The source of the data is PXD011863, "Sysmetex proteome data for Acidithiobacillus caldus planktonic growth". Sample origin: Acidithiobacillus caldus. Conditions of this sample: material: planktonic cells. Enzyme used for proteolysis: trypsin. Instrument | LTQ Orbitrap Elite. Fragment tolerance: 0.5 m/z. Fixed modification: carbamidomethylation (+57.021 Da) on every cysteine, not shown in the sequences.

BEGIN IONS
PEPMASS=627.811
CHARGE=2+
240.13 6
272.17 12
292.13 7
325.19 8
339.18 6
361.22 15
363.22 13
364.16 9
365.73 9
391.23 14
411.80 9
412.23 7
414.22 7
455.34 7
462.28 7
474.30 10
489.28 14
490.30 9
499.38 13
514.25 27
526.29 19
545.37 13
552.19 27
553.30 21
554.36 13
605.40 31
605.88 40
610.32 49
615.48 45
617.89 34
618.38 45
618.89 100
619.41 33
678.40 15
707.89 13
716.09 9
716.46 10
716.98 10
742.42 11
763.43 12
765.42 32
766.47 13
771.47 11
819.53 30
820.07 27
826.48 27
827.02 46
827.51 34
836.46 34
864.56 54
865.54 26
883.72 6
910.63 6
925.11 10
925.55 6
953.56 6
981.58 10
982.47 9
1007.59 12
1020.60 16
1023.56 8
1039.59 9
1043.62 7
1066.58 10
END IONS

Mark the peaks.
parent-H2O++ 618.89 | y8+ 864.56 | y7+ 765.42 | y8+ 13C 865.54 | y10+ 1020.60 | y5+ 489.28 | b4+ 391.23 | a4+ 363.22 | b5+ 490.30 | b10+ 1023.56 | b3+ 292.13 | a5+ 462.28

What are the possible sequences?
- AYGVVEFDAAGR (prob. 99%)

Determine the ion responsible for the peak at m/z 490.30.
Ion: b5+. m/z: 490.30. Corresponds to the first 5 residues (AYGVV), charge 1+.

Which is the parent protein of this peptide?
Glucose-1-phosphate thymidylyltransferase (BAE30_13480, A0A1E7YSX1), residues 143 to 154; number of other genes with the same peptide: 1.